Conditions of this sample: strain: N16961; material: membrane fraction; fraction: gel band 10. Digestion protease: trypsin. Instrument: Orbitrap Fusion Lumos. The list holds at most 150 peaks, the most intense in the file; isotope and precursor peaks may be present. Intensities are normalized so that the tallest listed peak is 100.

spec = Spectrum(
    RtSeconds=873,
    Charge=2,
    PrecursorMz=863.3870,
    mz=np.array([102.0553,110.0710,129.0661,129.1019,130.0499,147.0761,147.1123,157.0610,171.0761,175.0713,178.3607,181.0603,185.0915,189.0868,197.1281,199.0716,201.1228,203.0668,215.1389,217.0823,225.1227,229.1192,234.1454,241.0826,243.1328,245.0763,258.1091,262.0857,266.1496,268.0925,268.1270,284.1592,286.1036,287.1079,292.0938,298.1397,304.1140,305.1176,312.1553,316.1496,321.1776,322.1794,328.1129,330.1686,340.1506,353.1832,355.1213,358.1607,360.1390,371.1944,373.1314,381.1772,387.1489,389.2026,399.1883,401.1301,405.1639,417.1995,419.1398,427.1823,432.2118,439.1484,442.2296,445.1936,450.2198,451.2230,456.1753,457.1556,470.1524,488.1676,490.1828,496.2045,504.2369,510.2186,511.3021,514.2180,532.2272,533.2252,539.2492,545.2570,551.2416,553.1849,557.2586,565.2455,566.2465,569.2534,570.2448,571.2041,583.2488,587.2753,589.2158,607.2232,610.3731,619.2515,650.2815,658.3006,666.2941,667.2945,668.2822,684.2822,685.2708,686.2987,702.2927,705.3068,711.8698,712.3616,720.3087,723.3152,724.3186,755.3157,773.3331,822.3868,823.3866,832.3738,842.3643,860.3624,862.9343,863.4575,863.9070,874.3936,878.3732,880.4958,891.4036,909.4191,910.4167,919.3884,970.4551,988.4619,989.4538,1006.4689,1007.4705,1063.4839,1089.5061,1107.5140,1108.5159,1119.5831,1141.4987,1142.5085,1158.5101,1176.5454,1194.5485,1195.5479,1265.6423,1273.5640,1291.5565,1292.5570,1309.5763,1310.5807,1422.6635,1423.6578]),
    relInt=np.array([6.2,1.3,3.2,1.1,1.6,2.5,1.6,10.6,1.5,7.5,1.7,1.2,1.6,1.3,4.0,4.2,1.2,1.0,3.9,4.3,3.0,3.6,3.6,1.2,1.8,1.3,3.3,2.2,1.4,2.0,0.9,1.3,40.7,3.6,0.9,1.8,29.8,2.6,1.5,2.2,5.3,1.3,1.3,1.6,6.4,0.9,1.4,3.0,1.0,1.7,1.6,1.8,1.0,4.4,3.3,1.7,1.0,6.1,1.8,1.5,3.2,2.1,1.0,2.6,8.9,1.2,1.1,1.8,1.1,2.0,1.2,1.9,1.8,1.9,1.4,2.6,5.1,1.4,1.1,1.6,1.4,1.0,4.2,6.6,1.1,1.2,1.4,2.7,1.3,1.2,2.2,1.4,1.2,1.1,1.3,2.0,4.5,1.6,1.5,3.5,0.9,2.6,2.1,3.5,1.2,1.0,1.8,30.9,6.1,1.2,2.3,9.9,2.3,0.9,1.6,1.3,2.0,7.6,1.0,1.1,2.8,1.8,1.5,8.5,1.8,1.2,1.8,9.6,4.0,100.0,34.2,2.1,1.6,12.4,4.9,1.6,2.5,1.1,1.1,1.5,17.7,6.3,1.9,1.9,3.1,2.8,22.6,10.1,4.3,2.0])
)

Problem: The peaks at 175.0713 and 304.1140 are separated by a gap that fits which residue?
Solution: For a gap of 129.0427, the match is glutamate (E), with residue mass 129.0426.

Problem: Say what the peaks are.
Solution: 147.1123 y1, 234.1454 y2, 321.1776 y3, 450.2198 y4, 565.2455 y5, 666.2941 y6, 723.3152 y7, 822.3868 y8, 909.4191 y9, 1006.4689 y10, 1107.5140 y11, 1194.5485 y12, 1309.5763 y13, 1422.6635 y14, 175.0713 b2, 304.1140 b3, 417.1995 b4, 532.2272 b5, 619.2515 b6, 720.3087 b7, 129.1019 y1-H2O, 432.2118 y4-H2O, 705.3068 y7-H2O, 891.4036 y9-H2O, 988.4619 y10-H2O, 1089.5061 y11-H2O, 545.2570 y11-H2O++, 1176.5454 y12-H2O, 1291.5565 y13-H2O, 157.0610 b2-H2O, 286.1036 b3-H2O, 399.1883 b4-H2O, 514.2180 b5-H2O, 702.2927 b7-H2O, 147.0761 a2, 389.2026 a4, 171.0761 internal ST-H2O, 185.0915 internal PS, 189.0868 internal ST, 199.0716 internal SE-H2O, 201.1228 internal ID-CO, 203.0668 internal DS, 215.1389 internal EI-CO, 217.0823 internal SE, 225.1227 internal EI-H2O, 229.1192 internal ID, 243.1328 internal EI, 245.0763 internal DE, 266.1496 internal PSV-H2O, 284.1592 internal PSV, 298.1397 internal IDS-H2O, 312.1553 internal SEI-H2O, 316.1496 internal IDS, 330.1686 internal SEI, 340.1506 internal EID-H2O, 358.1607 internal EID, 419.1398 internal DESS, 442.2296 internal PSVGT, 445.1936 internal SEID, 557.2586 internal PSVGTD, 102.0553 imm E, 287.1079 b3-H2O M+1, 305.1176 b3 M+1, 322.1794 y3 M+1, 451.2230 y4 M+1, 566.2465 y5 M+1, 667.2945 y6 M+1, 724.3186 y7 M+1, 823.3866 y8 M+1, 910.4167 y9 M+1, 1007.4705 y10 M+1, 1108.5159 y11 M+1, 1195.5479 y12 M+1, 1292.5570 y13-H2O M+1, 1310.5807 y13 M+1, 1423.6578 y14 M+1

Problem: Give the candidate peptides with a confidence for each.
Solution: SSEIDSTPSVGTDESSK 0.99

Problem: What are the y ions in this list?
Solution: y1, y2, y3, y4, y5, y6, y7, y8, y9, y10, y11, y12, y13 and y14.

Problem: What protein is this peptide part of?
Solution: Purine-binding chemotaxis protein CheW (VC_2059, Q9KQE1), residues 125 to 141.

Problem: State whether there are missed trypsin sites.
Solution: None.